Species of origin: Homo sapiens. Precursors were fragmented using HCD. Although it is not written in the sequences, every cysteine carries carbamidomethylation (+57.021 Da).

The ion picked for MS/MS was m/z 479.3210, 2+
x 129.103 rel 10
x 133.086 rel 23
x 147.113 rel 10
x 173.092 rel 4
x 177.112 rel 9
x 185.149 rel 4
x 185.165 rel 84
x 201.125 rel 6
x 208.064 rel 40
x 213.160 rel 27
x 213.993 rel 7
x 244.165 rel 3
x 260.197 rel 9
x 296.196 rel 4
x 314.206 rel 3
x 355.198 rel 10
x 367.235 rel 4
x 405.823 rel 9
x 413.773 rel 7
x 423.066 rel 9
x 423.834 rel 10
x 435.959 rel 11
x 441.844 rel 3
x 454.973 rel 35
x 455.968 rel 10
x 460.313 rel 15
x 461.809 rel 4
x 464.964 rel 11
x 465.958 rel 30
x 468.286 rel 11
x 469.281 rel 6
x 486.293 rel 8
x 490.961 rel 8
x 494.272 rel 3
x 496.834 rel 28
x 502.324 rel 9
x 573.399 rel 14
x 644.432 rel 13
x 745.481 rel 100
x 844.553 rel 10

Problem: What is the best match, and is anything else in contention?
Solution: {"LVTAISLIK": "99%"}

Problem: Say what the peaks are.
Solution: 147.11 -> y1 | 260.20 -> y2 | 460.31 -> y4 | 573.40 -> y5 | 644.43 -> y6 | 745.48 -> y7 | 844.55 -> y8 | 213.16 -> b2 | 314.21 -> b3 | 129.10 -> y1-H2O | 413.77 -> y8-H2O^2+ | 296.20 -> b3-H2O | 367.24 -> b4-H2O | 185.17 -> a2 | 173.09 -> int. TA | 201.13 -> int. VT

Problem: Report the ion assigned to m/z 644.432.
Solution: The signal at m/z 644.432 is annotated y6: the last 6 residues (AISLIK), charge 1+.

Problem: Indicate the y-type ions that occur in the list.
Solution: y1, y2, y4, y5, y6, y7 and y8.

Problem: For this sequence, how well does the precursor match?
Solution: The deviation from the calculated m/z of 479.3208 is +0.4 ppm.